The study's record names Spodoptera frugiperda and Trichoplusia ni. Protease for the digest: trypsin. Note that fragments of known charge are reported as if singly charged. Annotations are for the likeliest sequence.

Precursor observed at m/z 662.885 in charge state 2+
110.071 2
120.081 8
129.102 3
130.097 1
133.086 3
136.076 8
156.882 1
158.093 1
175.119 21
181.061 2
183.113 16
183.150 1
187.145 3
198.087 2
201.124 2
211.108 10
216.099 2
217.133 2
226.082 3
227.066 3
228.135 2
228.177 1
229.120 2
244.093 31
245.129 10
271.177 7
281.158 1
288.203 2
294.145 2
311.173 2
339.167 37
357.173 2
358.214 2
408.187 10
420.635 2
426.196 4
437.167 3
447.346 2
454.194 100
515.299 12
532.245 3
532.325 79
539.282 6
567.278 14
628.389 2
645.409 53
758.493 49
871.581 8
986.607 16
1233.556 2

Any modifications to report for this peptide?
Reportable modification: yes; cyclisation to pyroglutamate on the N-terminus.

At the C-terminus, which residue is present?
R, that is, arginine.

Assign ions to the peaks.
- y1, 175.119
- y2, 288.203
- y4, 532.325
- y5, 645.409
- y6, 758.493
- y7, 871.581
- y8, 986.607
- b2, 211.108
- b3, 339.167
- b4, 454.194
- b5, 567.278
- y1-NH3, 158.093
- y2-NH3, 271.177
- y4-NH3, 515.299
- y5-NH3, 628.389
- b4-NH3, 437.167
- a2, 183.113
- a3, 311.173
- a4, 426.196
- a5, 539.282
- int. DL-CO, 201.124
- int. QD-CO, 216.099
- int. PF-CO, 217.133
- int. VQ, 228.135
- int. DL, 229.120
- int. QD, 244.093
- int. PF, 245.129
- int. LPF, 358.214
- F immonium, 120.081

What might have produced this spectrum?
[Gln->pyro-Glu]-QVQDLLLPFLR 99%

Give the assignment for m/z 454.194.
The ion at m/z 454.194 is b4, corresponding to the first 4 residues (QVQD), charge 1+.

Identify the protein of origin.
E3 ubiquitin-protein ligase (LOC118269043, A0A9R0E0R1, Spodoptera frugiperda), residues 1793 to 1803 (not unique: other genes encoding it, 1).

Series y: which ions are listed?
y1, y2, y4, y5, y6, y7 and y8.

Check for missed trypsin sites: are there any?
No, none.